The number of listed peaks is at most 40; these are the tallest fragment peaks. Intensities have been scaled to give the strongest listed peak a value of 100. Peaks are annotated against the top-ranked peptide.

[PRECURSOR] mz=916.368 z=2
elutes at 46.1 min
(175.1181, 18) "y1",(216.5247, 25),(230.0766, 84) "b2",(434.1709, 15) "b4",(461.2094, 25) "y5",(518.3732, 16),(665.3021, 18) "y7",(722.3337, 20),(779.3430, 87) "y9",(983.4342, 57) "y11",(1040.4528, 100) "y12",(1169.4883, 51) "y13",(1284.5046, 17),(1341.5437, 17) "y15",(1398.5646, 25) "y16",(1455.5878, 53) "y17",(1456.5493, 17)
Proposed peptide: DNFGGGDEGGFGGGFGGGDR [99%]
Mods: none; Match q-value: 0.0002; Observed mass: 1830.721 Da

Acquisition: Experimental condition: organism: biofilm bacterial community (Sphingomonas, Caulobacter, Acidovorax); material: biofilm scraped from pool wall; setting: storage pool for radioactive materials in a nuclear facility. The protease used was trypsin. Recorded on Q Exactive HF.